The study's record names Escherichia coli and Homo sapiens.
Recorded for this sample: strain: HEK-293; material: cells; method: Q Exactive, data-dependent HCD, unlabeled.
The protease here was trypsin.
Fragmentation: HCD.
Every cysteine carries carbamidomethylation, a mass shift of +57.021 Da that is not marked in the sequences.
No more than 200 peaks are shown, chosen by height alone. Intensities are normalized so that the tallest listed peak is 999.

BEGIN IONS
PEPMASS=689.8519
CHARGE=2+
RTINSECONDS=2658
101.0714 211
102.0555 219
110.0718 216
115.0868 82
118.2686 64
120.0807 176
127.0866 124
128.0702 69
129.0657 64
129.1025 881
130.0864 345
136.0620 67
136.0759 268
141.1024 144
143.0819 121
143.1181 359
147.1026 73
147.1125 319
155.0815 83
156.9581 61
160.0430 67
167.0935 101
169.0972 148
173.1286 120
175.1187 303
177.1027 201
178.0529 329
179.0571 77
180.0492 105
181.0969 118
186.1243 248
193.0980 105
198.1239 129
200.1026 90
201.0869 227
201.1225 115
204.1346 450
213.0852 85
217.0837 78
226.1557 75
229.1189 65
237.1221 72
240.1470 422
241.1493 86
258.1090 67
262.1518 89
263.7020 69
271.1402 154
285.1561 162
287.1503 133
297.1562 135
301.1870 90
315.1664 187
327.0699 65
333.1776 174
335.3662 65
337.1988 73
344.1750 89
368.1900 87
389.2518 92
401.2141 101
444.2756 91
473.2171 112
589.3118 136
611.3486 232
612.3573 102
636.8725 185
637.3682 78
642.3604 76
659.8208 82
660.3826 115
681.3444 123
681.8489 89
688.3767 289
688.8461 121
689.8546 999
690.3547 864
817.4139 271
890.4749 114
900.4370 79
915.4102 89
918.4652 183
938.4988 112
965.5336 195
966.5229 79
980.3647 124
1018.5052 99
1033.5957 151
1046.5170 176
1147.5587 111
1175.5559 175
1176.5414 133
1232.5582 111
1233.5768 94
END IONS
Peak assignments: 147.1125 y1 +K; 204.1346 y2 +G; 333.1776 y3 +E; 1018.5052 y9; 589.3118 b5; 817.4139 b7 +VE; 918.4652 b8 +T; 1046.5170 b9 +Q; 1175.5559 b10 +E; 129.1025 y1-H2O; 130.0864 y1-NH3; 186.1243 y2-H2O; 315.1664 y3-H2O; 344.1750 b3-NH3; 473.2171 b4-NH3; 177.1027 a2; 890.4749 a8; 681.3444 prec-NH3(2+); 689.8546 prec(2+); 101.0714 imm(Q); 102.0555 imm(E); 120.0807 imm(F); 681.8489 prec-NH3(2+) isotope; 690.3547 prec(2+) isotope
What it could be:
#1 GFREVVETQEGK (confident, 99%)
Calculated mass: 1377.6888 Da
Error: +0.3 ppm
Backbone bonds with an ion: 7 of 11
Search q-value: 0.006
Source protein: Large ribosomal subunit protein mL66 (MRPS18A, Q9NVS2)
Order not shown by the fragments: G1-R3, E4-V5, V6-E7